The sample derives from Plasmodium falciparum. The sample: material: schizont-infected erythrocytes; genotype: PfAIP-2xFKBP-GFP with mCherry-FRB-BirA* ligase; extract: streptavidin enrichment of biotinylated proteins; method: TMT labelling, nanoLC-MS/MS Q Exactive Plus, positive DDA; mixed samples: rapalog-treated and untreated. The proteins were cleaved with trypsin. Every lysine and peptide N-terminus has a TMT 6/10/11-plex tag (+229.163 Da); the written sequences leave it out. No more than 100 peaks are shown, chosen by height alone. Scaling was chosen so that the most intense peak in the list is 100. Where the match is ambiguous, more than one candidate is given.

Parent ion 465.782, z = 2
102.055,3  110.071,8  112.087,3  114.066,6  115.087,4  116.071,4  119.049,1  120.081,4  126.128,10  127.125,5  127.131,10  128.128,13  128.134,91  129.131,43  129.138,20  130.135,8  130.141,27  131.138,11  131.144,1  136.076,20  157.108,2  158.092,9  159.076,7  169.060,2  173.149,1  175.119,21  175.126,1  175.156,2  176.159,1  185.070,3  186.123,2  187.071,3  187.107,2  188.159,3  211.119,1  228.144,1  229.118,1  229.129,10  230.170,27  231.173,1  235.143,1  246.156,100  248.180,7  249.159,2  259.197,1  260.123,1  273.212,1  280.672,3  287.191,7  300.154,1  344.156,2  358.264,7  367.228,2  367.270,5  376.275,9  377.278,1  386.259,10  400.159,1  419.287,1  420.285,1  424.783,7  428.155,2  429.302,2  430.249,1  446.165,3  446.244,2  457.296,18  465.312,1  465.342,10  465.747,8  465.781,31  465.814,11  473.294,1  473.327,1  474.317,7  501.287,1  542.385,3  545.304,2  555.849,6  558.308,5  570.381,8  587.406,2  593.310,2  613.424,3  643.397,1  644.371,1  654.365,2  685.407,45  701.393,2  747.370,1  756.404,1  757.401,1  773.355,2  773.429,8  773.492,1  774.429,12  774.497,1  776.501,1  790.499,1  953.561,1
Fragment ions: 112.087 (imm. R-NH3) | 126.128 (tag reporter) | 127.125 (tag reporter) | 127.131 (tag reporter) | 128.128 (tag reporter) | 128.134 (tag reporter) | 129.131 (tag reporter) | 129.138 (tag reporter) | 130.135 (tag reporter) | 130.141 (tag reporter) | 131.138 (tag reporter) | 131.144 (tag reporter) | 157.108 (y1-H2O) | 158.092 (y1-NH3) | 159.076 (int(DA-CO)) | 175.119 (y1) | 187.071 (int(DA)) | 228.144 (y2-H2O) | 229.118 (int(LD)) | 229.129 (y2-NH3) | 230.170 (tag ion) | 231.173 (tag ion 13C) | 246.156 (y2) | 259.197 (a1) | 287.191 (b1) | 300.154 (int(ALD)) | 344.156 (y3-NH3) | 358.264 (a2) | 386.259 (b2) | 429.302 (a3) | 457.296 (b3) | 465.781 (p^2+) | 542.385 (a4) | 545.304 (y5) | 570.381 (b4) | 644.371 (y6) | 685.407 (b5)
Peptide candidates:
#1 GVALDAR (0.99)
Modifications: only the fixed ones | Chemical formula: C37[13C]4H72N11[15N]O12 | Monoisotopic mass: 929.5497 Da | Bonds covered: 6 of 6 | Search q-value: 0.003 | Source protein: 26S proteasome regulatory subunit RPN2, putative (PF3D7_1466300, Q8IKH3) | Neutral mass: 929.549 Da | Order not shown by the fragments: none